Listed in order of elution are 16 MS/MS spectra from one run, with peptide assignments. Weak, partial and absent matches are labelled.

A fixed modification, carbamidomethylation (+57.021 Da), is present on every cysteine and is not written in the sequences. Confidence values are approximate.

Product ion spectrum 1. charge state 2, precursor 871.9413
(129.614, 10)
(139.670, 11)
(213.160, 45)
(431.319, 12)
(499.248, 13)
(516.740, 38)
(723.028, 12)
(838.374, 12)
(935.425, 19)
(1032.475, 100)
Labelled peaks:
y8: 838.374
y9 +P: 935.425
y10 +P: 1032.475
y10^2+: 516.740
b2 +VL: 213.160
Candidates, best first:
* VLVSPTNPPGATSSCQK, probability 90%
Modified residues: only the fixed ones | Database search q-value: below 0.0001 | Protein match: General vesicular transport factor p115 (USO1, O60763) | Residues: 289-305 | Organism: Homo sapiens | Order not fixed by the main ion series: V1-L2, V3-N7, G10-K17

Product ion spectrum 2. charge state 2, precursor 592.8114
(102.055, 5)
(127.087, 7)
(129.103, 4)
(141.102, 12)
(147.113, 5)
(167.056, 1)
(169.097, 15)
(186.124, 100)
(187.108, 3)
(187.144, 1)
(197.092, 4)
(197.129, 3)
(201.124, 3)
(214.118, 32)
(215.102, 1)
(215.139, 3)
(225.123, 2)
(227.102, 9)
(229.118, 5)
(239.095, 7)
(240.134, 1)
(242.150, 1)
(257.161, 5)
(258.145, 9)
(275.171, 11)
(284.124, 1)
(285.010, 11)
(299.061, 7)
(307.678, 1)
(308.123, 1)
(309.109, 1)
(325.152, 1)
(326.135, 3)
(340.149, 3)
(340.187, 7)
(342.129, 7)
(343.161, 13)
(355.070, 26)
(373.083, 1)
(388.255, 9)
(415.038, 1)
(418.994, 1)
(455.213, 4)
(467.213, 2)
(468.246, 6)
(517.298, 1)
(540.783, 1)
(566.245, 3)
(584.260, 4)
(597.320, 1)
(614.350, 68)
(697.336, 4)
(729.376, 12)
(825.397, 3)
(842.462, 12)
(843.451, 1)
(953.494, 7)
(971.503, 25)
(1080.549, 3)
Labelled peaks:
y1 +K: 147.113
b2 +[Gln->pyro-Glu]-QL: 225.123
b4 +TE: 455.213
b5 +E: 584.260
b6 +L: 697.336
b7 +Q: 825.397
y1-H2O: 129.103
b5-H2O: 566.245
a2: 197.129
imm(E): 102.055
Candidates, best first:
* [Gln->pyro-Glu]-QLTEELQNVK, probability 90%
Modified residues: cyclisation to pyroglutamate on the N-terminus | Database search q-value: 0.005 | Protein match: Syntaxin-binding protein 4 (STXBP4, Q6ZWJ1) | Residues: 327-336 | Organism: Homo sapiens | Order not fixed by the main ion series: Q1-L2, T3-E4, N8-V9

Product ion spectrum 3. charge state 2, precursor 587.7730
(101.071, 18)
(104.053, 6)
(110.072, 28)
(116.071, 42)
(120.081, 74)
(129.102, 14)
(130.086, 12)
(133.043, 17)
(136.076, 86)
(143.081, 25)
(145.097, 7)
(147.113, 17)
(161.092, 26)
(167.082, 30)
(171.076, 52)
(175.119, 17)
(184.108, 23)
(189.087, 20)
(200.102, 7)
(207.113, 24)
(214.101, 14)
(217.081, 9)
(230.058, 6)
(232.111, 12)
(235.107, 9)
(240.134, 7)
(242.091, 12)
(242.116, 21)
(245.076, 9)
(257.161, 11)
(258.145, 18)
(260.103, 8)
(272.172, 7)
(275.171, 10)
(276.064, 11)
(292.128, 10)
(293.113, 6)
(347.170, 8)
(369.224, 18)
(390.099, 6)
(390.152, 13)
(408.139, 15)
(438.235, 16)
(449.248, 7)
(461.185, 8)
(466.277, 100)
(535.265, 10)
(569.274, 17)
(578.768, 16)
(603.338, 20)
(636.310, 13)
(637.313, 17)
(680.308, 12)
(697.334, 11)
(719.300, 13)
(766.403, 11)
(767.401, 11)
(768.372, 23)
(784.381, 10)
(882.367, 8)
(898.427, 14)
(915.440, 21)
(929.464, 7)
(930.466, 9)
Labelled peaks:
y1 +K: 147.113
y2 +Q: 275.171
y3 +Y: 438.235
y4 +M: 569.274
y5 +Q: 697.334
y6 +A: 768.372
y7 +F: 915.440
b2 +QM: 260.103
y1-H2O: 129.102
y1-NH3: 130.086
y2-H2O: 257.161
y2-NH3: 258.145
y5-NH3: 680.308
b3-NH3: 390.152
b4-NH3: 461.185
b6-H2O: 719.300
b7-H2O: 882.367
a1: 101.071
a2: 232.111
p-H2O^2+: 578.768
internal FAQ: 347.170
imm(M): 104.053
imm(F): 120.081
imm(Y): 136.076
Candidates, best first:
* QMFAQMYQK, probability 99%
Modified residues: none | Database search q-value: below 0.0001 | Protein match: Annexin A7 (ANXA7, P20073) | Residues: 456-464 | Organism: Homo sapiens | Order not fixed by the main ion series: Q1-M2
Further peaks fit a co-eluting peptide: STAYEDYYYHPPPR, charge 3, m/z 586.93; its peaks: y1 175.119, b2 189.087, y2 272.172, y3 369.224, y4 466.277, y5 603.338, y6 766.403, y7 929.464

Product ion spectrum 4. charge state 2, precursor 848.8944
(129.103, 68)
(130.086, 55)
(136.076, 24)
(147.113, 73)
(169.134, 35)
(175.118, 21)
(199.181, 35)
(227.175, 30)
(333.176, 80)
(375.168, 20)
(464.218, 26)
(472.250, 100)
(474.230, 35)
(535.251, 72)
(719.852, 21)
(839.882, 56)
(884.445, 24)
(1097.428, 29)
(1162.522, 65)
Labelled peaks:
y1 +K: 147.113
y3 +GE: 333.176
y4 +M: 464.218
y5 +A: 535.251
y12^2+: 719.852
b7: 884.445
y1-H2O: 129.103
y1-NH3: 130.086
p-H2O^2+: 839.882
imm(Y): 136.076
Candidates, best first:
* EELREQVYDAMGEK, probability 90%
Modified residues: none | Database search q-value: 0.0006 | Protein match: Nuclear autoantigenic sperm protein (NASP, P49321) | Residues: 141-154 | Organism: Homo sapiens | Order not fixed by the main ion series: L3-V7, Y8-D9, G12-E13

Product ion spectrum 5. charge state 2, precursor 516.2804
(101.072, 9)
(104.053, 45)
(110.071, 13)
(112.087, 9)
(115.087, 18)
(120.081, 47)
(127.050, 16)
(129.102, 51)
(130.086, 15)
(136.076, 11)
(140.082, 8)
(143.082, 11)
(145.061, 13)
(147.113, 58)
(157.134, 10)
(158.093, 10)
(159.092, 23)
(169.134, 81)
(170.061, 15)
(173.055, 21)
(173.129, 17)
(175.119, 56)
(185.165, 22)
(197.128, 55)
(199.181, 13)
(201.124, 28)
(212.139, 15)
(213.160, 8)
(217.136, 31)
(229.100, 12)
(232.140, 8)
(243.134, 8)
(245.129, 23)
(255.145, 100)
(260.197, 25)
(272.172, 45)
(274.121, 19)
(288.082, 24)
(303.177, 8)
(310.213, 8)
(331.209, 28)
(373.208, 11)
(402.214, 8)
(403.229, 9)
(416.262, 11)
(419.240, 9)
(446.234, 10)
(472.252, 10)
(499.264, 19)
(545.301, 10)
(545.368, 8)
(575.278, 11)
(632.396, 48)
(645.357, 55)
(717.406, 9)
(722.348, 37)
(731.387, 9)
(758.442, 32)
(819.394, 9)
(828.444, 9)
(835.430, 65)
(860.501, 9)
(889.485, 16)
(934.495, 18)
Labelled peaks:
y1 +R: 175.119
y2 +G: 232.140
y3 +V: 331.209
y4 +D: 446.234
y5 +E: 575.278
y6 +F: 722.348
y7 +I: 835.430
y8 +V: 934.495
b2 +PV: 197.128
b3 +I: 310.213
y1-NH3: 158.093
a2: 169.134
imm(R-NH3): 112.087
imm(F): 120.081
Candidates, best first:
* PVIFEDVGR, probability 90%
Modified residues: none | Order not fixed by the main ion series: none
Further peaks fit a co-eluting peptide: AAMIELVER, charge 2, m/z 516.28; its peaks: b2 143.082, b3 274.121, y3 403.229, y5 645.357, y6 758.442, y7 889.485

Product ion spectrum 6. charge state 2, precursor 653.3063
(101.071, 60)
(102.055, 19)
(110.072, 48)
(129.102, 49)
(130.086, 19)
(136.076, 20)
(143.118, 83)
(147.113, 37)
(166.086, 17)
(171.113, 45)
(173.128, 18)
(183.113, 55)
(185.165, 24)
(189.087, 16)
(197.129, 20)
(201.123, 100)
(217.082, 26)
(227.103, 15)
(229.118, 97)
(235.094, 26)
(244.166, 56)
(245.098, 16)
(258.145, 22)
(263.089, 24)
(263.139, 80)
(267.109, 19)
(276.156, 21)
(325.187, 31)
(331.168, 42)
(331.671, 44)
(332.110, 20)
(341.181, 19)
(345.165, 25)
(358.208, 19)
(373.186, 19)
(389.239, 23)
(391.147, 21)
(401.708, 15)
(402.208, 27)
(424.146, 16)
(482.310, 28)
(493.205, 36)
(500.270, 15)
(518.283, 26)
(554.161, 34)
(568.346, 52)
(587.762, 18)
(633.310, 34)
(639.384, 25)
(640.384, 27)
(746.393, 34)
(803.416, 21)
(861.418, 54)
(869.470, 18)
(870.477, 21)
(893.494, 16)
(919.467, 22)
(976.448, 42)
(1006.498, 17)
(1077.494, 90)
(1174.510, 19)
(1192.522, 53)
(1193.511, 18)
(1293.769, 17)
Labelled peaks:
y1 +K: 147.113
y2 +E: 276.156
y3 +I: 389.239
y4 +E: 518.283
y5 +D: 633.310
y6 +L: 746.393
y7 +D: 861.418
y8 +D: 976.448
y9 +T: 1077.494
y10 +D: 1192.522
b2 +LD: 229.118
y1-H2O: 129.102
y1-NH3: 130.086
y2-H2O: 258.145
y4-H2O: 500.270
y10-H2O: 1174.510
y10-H2O^2+: 587.762
a2: 201.123
internal DTD: 332.110
imm(E): 102.055
Candidates, best first:
* LDTDDLDEIEK, probability 99%
Modified residues: none | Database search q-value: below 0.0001 | Order not fixed by the main ion series: none
Further peaks fit a co-eluting peptide: VAPEEHPVLLTEAPLNPK, charge 3, m/z 652.03; its peaks: b2 171.113, y2 244.166, y3 358.208, y5 568.346, y6 639.384, y8 869.470

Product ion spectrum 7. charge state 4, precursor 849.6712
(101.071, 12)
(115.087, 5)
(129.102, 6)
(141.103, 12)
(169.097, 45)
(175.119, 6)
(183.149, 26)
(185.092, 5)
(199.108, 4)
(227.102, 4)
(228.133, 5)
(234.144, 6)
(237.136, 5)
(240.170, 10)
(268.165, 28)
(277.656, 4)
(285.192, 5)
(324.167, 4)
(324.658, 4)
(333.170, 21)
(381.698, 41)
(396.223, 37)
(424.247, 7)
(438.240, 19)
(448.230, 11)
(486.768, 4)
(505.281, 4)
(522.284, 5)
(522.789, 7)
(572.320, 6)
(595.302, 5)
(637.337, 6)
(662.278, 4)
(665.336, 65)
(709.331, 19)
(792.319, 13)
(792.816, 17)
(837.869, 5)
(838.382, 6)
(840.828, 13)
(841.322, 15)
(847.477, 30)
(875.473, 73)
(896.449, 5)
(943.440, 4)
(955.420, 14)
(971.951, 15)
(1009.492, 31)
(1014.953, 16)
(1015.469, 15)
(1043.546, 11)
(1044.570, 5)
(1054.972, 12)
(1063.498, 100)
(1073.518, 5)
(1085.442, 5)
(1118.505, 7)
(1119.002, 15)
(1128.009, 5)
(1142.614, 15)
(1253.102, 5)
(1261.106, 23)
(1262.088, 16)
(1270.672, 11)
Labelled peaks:
y2 +SK: 234.144
y14^2+: 837.869
y18^2+: 1014.953
y19^2+ +P: 1063.498
y19^3+: 709.331
y23^2+: 1261.106
b6: 665.336
b6^2+: 333.170
b7^2+ +P: 381.698
b8 +L: 875.473
b8^2+: 438.240
b9^2+ +P: 486.768
b10 +A: 1043.546
b10^2+: 522.284
b11 +V: 1142.614
b12 +Q: 1270.672
y1-H2O: 129.102
y19-NH3^2+: 1054.972
y20-H2O^2+: 1118.505
y20-NH3^2+: 1119.002
b6-H2O^2+: 324.167
b6-NH3^2+: 324.658
a6: 637.337
a8: 847.477
internal PA-CO: 141.103
internal PA: 169.097
internal PS: 185.092
internal PE-CO: 199.108
internal PE: 227.102
internal VQ: 228.133
internal PAV: 268.165
internal PAVQ: 396.223
imm(Q): 101.071
Candidates, best first:
* ERGPPQPLPAVQPSGPINMEETRPEGSYFSK, probability 90%
Modified residues: none | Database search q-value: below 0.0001 | Protein match: PALM2-AKAP2 fusion protein (PALM2AKAP2, Q9Y2D5) | Residues: 884-914 | Organism: Homo sapiens | Order not fixed by the main ion series: E1-Q6, S14-I17, N18-F29, S30-K31

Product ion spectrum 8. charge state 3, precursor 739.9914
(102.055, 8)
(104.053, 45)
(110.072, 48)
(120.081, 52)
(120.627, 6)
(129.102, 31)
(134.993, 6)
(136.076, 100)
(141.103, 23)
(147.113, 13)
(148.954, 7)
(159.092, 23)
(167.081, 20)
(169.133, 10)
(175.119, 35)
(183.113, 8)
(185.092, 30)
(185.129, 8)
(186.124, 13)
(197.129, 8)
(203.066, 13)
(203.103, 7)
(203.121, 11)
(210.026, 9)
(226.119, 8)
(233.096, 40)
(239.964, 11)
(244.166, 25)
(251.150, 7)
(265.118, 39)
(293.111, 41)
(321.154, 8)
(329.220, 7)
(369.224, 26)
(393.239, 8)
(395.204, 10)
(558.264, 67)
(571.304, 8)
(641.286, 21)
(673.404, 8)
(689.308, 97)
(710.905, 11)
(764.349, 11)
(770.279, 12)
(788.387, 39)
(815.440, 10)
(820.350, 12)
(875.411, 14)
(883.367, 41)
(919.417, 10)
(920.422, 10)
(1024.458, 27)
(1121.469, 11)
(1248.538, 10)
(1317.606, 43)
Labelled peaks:
y1 +R: 175.119
y3 +GY: 395.204
y4 +Y: 558.264
y5 +M: 689.308
y6 +V: 788.387
y7 +M: 919.417
y9 +SD: 1121.469
y11 +PV: 1317.606
y2-NH3: 321.154
y16-NH3^2+: 920.422
b7-H2O: 770.279
b8-H2O: 883.367
b12-H2O^2+: 641.286
a1: 102.055
a2: 233.096
internal PV-CO: 169.133
internal PV: 197.129
internal DS: 203.066
internal HI: 251.150
imm(M): 104.053
imm(H): 110.072
imm(Y): 136.076
Candidates, best first:
* EMTDSSHIPVSDMVMYGYR, probability 90%
Modified residues: none | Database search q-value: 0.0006 | Protein match: Bifunctional polynucleotide phosphatase/kinase (PNKP, Q96T60) | Residues: 465-483 | Organism: Homo sapiens | Order not fixed by the main ion series: E1-I8, P9-V10, S11-D12, G17-Y18

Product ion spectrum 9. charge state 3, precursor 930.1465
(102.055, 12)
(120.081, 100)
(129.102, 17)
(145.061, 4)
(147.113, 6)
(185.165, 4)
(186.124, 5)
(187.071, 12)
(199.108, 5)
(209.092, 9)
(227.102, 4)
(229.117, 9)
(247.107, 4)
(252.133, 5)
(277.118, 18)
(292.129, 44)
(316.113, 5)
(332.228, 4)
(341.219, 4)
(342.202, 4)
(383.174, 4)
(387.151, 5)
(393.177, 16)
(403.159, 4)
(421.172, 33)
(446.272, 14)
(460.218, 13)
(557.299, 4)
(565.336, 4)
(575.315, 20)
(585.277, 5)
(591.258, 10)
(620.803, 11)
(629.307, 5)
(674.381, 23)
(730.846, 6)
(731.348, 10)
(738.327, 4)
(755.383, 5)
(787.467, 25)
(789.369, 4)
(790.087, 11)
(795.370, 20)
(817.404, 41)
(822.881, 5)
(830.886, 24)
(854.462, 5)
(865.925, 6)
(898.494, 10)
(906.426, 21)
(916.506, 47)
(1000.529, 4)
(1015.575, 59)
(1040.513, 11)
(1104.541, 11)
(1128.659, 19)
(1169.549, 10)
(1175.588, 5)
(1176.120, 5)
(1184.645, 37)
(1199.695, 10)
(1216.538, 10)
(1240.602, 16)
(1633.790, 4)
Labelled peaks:
y1 +K: 147.113
y3 +GK: 332.228
y4 +N: 446.272
y5 +E: 575.315
y6 +V: 674.381
y7 +L: 787.467
y8 +E: 916.506
y9 +V: 1015.575
y10 +I: 1128.659
y11 +A: 1199.695
y18^2+: 1000.529
b2 +SG: 145.061
b3 +F: 292.129
b4 +E: 421.172
b8: 789.369
b14^2+: 730.846
b15^2+ +E: 795.370
b16^2+ +A: 830.886
y1-H2O: 129.102
y5-H2O: 557.299
y8-H2O: 898.494
y22-NH3^2+: 1176.120
b4-H2O: 403.159
b12-NH3^2+: 629.307
a4: 393.177
internal GK: 186.124
internal GE: 187.071
internal EP-CO: 199.108
internal EP-H2O: 209.092
internal EP: 227.102
internal EV: 229.117
internal FE: 277.118
internal GEE: 316.113
internal IVE: 342.202
internal GEEA: 387.151
imm(E): 102.055
imm(F): 120.081
Candidates, best first:
* SGFEPASLKEEVGEEAIVELVENGKK, probability 99%
Modified residues: none | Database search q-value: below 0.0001 | Protein match: Myosin-9 (MYH9, P35579) | Residues: 39-64 | Organism: Homo sapiens | Order not fixed by the main ion series: S1-G2, P5-L8, K9-E14, G24-K25

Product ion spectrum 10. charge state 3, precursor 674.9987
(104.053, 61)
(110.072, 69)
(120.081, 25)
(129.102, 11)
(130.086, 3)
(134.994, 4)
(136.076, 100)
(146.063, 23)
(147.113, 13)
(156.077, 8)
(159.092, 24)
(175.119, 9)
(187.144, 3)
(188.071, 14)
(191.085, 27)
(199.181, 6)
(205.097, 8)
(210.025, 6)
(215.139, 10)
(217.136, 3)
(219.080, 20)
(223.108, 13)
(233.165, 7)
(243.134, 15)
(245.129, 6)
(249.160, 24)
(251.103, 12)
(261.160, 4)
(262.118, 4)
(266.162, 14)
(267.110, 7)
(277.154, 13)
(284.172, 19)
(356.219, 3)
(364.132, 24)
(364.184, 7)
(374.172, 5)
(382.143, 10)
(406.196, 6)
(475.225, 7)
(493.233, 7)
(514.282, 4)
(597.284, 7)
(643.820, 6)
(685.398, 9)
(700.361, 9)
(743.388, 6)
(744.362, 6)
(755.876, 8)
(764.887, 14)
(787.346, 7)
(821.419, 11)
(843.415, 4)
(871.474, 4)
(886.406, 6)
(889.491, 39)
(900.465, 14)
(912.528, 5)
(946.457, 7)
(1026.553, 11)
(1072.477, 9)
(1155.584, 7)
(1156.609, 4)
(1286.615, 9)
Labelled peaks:
y1 +K: 147.113
y2 +H: 284.172
y7: 889.491
y8 +H: 1026.553
y9 +E: 1155.584
y10 +M: 1286.615
y10^2+: 643.820
y11^2+ +L: 700.361
y12^2+ +E: 764.887
y13^2+ +L: 821.419
y15^2+ +SY: 946.457
b2 +MS: 219.080
b3 +Y: 382.143
y1-H2O: 129.102
y1-NH3: 130.086
y2-H2O: 266.162
y7-H2O: 871.474
y12-H2O^2+: 755.876
b3-H2O: 364.132
a2: 191.085
internal TL-CO: 187.144
internal TL: 215.139
internal LM-CO: 217.136
internal SY-CO: 223.108
internal LE: 243.134
internal LM: 245.129
internal YL-CO: 249.160
internal SY: 251.103
internal EH: 267.110
internal YL: 277.154
internal LEL: 356.219
internal SYL: 364.184
internal ELM: 374.172
internal YLE: 406.196
internal PFFTLH: 743.388
imm(M): 104.053
imm(H): 110.072
imm(F): 120.081
imm(Y): 136.076
Candidates, best first:
* MSYLELMEHPFFTLHK, probability 99%
Modified residues: none | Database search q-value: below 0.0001 | Protein match: Dual specificity mitogen-activated protein kinase kinase 3 (MAP2K3, P46734) | Residues: 314-329 | Organism: Homo sapiens | Order not fixed by the main ion series: P10-L14

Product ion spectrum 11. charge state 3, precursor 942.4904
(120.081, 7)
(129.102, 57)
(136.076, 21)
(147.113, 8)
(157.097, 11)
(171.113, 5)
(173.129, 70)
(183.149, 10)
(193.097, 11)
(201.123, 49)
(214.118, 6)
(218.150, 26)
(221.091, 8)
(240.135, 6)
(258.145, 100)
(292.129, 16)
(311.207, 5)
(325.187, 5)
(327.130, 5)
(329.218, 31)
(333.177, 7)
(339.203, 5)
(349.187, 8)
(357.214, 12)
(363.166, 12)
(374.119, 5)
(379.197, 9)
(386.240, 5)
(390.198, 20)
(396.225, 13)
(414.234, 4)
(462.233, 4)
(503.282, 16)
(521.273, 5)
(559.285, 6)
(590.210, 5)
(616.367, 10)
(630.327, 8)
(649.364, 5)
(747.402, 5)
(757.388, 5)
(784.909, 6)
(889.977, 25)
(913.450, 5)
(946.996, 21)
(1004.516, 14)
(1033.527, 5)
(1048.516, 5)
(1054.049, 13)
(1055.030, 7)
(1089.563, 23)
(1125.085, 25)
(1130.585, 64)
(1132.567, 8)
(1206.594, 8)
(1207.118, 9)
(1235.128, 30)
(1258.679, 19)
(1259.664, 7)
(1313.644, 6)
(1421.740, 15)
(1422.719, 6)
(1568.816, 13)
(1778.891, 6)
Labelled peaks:
y1 +K: 147.113
y2 +A: 218.150
y3 +D: 333.177
y4 +G: 390.198
y5 +L: 503.282
y6 +L: 616.367
y7 +M: 747.402
y10 +NTA: 1033.527
y11 +P: 1130.585
y12 +K: 1258.679
y13 +Y: 1421.740
y14 +F: 1568.816
y14^2+: 784.909
y16^2+ +PI: 889.977
y17^2+ +N: 946.996
y19^2+ +VD: 1054.049
y20^2+ +A: 1089.563
y21^2+ +A: 1125.085
y23^2+ +GY: 1235.128
b2 +SL: 201.123
b3 +G: 258.145
b4 +V: 357.214
b5 +G: 414.234
b19^2+: 1004.516
y1-H2O: 129.102
b3-H2O: 240.135
b4-H2O: 339.203
b5-H2O: 396.225
b6-H2O: 559.285
b7-H2O: 630.327
a2: 173.129
a4: 329.218
a5: 386.240
internal GV: 157.097
internal LG: 171.113
internal GY-CO: 193.097
internal GVG: 214.118
internal GY: 221.091
internal GYA: 292.129
internal NPI: 325.187
internal DNP: 327.130
internal GYAA: 363.166
internal PIFY: 521.273
imm(F): 120.081
imm(Y): 136.076
Candidates, best first:
* SLGVGYAAVDNPIFYKPNTAMLLGDAK, probability 99%
Modified residues: none | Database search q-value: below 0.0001 | Protein match: NAD(P) transhydrogenase, mitochondrial (NNT, Q13423) | Residues: 1044-1070 | Organism: Homo sapiens | Order not fixed by the main ion series: S1-L2, V9-D10, P12-I13, N18-T19

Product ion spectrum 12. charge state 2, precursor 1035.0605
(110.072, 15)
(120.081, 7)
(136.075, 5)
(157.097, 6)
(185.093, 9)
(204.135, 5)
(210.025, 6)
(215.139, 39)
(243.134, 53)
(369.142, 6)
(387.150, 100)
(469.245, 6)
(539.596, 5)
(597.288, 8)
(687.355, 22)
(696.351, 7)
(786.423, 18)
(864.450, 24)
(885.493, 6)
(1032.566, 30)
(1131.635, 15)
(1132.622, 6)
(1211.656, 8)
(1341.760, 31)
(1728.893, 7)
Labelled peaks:
y2 +GK: 204.135
y7: 687.355
y8 +V: 786.423
y9 +V: 885.493
y10 +F: 1032.566
y11 +V: 1131.635
y13 +PI: 1341.760
y17^2+: 864.450
b2 +EL: 243.134
b17: 1728.893
a2: 215.139
internal VG: 157.097
internal PS: 185.093
internal PSSD: 387.150
internal PSSDPI: 597.288
imm(H): 110.072
imm(F): 120.081
Candidates, best first:
* ELVPSSDPIVFVVGAFAHGK, probability 99%
Modified residues: none | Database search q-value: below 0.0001 | Protein match: Ribosomal RNA small subunit methyltransferase NEP1 (EMG1, Q92979) | Residues: 188-207 | Organism: Homo sapiens | Order not fixed by the main ion series: E1-L2, P4-D7, P8-I9, G14-A17, G19-K20

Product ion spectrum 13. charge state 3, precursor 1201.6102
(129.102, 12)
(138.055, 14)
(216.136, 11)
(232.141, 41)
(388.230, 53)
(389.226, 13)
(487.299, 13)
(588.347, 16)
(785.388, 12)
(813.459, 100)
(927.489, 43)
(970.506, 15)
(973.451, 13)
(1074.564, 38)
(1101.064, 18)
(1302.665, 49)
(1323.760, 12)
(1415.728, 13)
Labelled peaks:
y2 +GR: 232.141
y4 +GV: 388.230
y5 +V: 487.299
y6 +T: 588.347
y8 +PQ: 813.459
y9 +N: 927.489
y10 +F: 1074.564
y12 +DI: 1302.665
internal SK: 216.136
Candidates, best first:
* LNSKPQDLTDAYGPPSNFLEIDIFNPQTVGVGR, probability 90%
Modified residues: none | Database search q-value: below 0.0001 | Protein match: Sorting nexin-12 (SNX12, Q9UMY4) | Residues: 12-44 | Organism: Homo sapiens | Order not fixed by the main ion series: L1-I21, D22-I23, P26-Q27, G30-V31, G32-R33

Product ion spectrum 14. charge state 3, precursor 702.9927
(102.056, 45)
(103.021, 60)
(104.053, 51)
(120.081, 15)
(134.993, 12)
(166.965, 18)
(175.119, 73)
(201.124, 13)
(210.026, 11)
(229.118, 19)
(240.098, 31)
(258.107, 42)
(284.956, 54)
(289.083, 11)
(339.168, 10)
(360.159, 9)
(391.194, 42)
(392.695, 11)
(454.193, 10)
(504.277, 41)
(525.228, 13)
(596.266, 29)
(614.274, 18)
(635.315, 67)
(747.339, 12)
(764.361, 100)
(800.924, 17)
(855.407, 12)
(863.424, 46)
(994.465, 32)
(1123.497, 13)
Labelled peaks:
y1 +R: 175.119
y3 +TD: 391.194
y4 +L: 504.277
y5 +M: 635.315
y6 +E: 764.361
y7 +V: 863.424
y8 +M: 994.465
y9 +E: 1123.497
y13^2+: 747.339
b2 +EQ: 258.107
b6: 614.274
b9 +LGA: 855.407
b2-H2O: 240.098
b3-H2O: 339.168
b4-H2O: 454.193
b5-H2O: 525.228
b6-H2O: 596.266
a1: 102.056
internal VE-CO: 201.124
internal VE: 229.118
internal EMV: 360.159
imm(M): 104.053
Candidates, best first:
* EQVDAALGAEEMVEMLTDR, probability 99%
Modified residues: none | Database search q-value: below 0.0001 | Protein match: Dynactin subunit 1 (DCTN1, Q14203) | Residues: 428-446 | Organism: Homo sapiens | Order not fixed by the main ion series: E1-Q2, V3-A6, L7-A9, T17-D18

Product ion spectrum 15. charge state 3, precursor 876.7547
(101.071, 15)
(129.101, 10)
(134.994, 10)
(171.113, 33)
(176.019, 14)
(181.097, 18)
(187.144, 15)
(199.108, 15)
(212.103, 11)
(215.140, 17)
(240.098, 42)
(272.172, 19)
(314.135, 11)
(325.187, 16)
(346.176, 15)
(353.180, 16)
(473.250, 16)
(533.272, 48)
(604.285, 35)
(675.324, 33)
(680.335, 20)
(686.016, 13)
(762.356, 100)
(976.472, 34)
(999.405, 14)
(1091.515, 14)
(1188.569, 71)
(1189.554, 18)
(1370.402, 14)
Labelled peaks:
y2 +PR: 272.172
y4 +SN: 473.250
y5 +M: 604.285
y6 +A: 675.324
y7 +S: 762.356
y10 +DTL: 1091.515
y11 +P: 1188.569
b2 +[Gln->pyro-Glu]-QQ: 240.098
b3 +L: 353.180
b5-H2O: 533.272
b6-H2O: 680.335
a2: 212.103
a3: 325.187
internal PT-CO: 171.113
internal PT-H2O: 181.097
internal TL-CO: 187.144
internal PT: 199.108
internal TL: 215.140
internal PDT: 314.135
internal PTF: 346.176
imm(Q): 101.071
Candidates, best first:
* [Gln->pyro-Glu]-QQLPTFLQQMQNPDTLSAMSNPR, probability 90%
Modified residues: cyclisation to pyroglutamate on the N-terminus | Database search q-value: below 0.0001 | Protein match: Ubiquilin-1 (UBQLN1, Q9UMX0) | Residues: 436-458 | Organism: Homo sapiens | Order not fixed by the main ion series: Q1-Q2, P4-N12, D14-L16, S20-N21, P22-R23

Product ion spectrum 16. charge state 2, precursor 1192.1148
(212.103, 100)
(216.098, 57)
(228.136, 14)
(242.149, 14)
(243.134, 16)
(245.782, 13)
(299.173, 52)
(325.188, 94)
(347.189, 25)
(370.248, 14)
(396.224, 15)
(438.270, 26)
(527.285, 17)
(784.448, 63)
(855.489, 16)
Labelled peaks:
y3 +SQL: 347.189
y7: 784.448
y8 +A: 855.489
b3 +ALN: 299.173
b5 +VE: 527.285
y2-H2O: 242.149
y2-NH3: 243.134
internal GTG: 216.098
internal PNI: 325.188
internal LAPN: 396.224
internal PNII: 438.270
Candidates, best first:
* ALNVEPDGTGLTCSLAPNIISQL, probability 60%

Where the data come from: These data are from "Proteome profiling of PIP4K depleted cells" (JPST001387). The sample derives from Homo sapiens. Recorded for this sample: strain: U2OS; material: cells. Protein digestion was performed with trypsin. The spectra were recorded on Q Exactive.